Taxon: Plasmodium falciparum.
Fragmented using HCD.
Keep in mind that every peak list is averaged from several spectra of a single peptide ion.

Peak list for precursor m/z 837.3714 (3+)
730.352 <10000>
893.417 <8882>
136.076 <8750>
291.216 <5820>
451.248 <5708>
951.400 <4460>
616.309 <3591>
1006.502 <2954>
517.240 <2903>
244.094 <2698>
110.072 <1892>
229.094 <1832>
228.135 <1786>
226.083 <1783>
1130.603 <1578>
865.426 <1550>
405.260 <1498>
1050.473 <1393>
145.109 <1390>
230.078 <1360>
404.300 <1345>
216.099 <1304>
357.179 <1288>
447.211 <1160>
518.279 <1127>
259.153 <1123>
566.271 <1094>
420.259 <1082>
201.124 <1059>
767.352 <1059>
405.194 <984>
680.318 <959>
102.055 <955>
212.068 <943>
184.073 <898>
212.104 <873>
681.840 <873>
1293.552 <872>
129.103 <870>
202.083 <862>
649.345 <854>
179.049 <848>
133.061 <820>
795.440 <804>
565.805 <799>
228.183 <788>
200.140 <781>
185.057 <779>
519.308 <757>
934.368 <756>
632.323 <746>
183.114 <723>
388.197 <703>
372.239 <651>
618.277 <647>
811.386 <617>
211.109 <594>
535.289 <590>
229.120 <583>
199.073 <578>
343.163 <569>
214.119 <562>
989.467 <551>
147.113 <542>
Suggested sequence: [iTRAQ4plex]-NEEVNYIINEVDS[Phospho]SNDC[Carbamidomethyl]K[iTRAQ4plex] [probable, 90%]; alternatively [iTRAQ4plex]-NEEVNYIINEVDSS[Phospho]NDC[Carbamidomethyl]K[iTRAQ4plex] [unlikely, 5%]
Formula: C95[13C]6H161N26[15N]2O42PS | Monoisotopic mass: 2509.0923 Da | Intensity explained: 74% | Backbone bonds with an ion: 12 of 17
Assignments for the leading candidate:
immonium E	102.055
immonium Y	136.076
intact tag	145.109
internal SN-18	184.073
internal IN-28	200.140
internal EV-28	201.124
internal SN	202.083
internal EV-18	211.109
internal VN	214.119
internal NE-28	216.099
internal NE-18	226.083
internal IN	228.135
internal EV	229.120
internal ND	230.078
internal NE	244.094
b1	259.153
y1	291.216
internal EVN	343.163
internal INE	357.179
b2	388.197
y2	451.248
b3	517.240
y3	566.271
b4	616.309
y4	680.318
b5	730.352
y5	767.352
a6	865.426
b6	893.417
y7-98	951.400
b7-17	989.467
b7	1006.502
y8-98	1050.473
y10-98	1293.552